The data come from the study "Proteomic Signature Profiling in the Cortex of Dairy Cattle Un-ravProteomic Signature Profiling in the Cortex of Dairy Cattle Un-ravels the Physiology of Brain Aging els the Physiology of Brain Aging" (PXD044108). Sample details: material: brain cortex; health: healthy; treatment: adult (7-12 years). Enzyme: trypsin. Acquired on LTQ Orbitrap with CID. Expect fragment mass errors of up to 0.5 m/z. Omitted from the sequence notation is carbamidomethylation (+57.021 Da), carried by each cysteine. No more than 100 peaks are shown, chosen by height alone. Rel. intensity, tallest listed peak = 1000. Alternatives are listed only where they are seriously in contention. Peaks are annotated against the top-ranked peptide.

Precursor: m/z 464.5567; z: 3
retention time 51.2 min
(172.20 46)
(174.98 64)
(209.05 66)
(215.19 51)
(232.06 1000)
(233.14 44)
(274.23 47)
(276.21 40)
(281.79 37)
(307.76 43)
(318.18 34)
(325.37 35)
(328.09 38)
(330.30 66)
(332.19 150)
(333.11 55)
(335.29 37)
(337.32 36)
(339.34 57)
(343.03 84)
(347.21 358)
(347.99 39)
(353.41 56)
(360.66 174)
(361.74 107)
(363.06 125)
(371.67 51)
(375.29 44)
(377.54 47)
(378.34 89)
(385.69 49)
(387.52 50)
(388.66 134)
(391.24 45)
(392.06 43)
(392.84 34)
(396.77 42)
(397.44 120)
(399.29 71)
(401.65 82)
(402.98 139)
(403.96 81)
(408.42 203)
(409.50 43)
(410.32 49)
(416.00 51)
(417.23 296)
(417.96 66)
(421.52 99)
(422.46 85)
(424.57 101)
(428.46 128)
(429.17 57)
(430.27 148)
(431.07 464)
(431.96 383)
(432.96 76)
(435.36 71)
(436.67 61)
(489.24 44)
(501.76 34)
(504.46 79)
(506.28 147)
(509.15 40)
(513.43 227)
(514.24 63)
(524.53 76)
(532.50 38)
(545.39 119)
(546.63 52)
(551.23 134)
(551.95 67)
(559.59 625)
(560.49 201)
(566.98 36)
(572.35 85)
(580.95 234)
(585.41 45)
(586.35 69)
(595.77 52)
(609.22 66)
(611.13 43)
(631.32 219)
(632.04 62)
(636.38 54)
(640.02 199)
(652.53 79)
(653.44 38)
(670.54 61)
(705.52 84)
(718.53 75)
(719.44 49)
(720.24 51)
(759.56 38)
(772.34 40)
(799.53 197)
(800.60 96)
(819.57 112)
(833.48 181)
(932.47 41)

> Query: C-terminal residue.
The residue is arginine (R).

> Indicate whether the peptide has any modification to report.
No modifications to list.

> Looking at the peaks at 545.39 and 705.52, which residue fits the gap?
Difference 160.13, in line with cysteine (C) with carbamidomethylation (residue mass 160.03).

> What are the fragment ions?
ion	m/z
y2 +GR	232.06
y3 +D	347.21
y7++	424.57
y10++ +CRD	640.02
b2 +LC	274.23
b3 +R	430.27
b4 +D	545.39
b5 +C	705.52
b6 +Q	833.48
b6++	417.23
b7 +V	932.47
b9++ +ID	580.95
b6-H2O++	408.42
y5 or y9++	559.59

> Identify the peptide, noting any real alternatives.
#1 LCRDCQVIDGR - 0.99

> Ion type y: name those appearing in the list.
y2, y3, y7 and y10.

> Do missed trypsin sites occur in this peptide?
Cleavage was missed after R3, for a total of 1.

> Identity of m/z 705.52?
At m/z 705.52: b5, corresponding to the first 5 residues (LCRDC), charge 1+.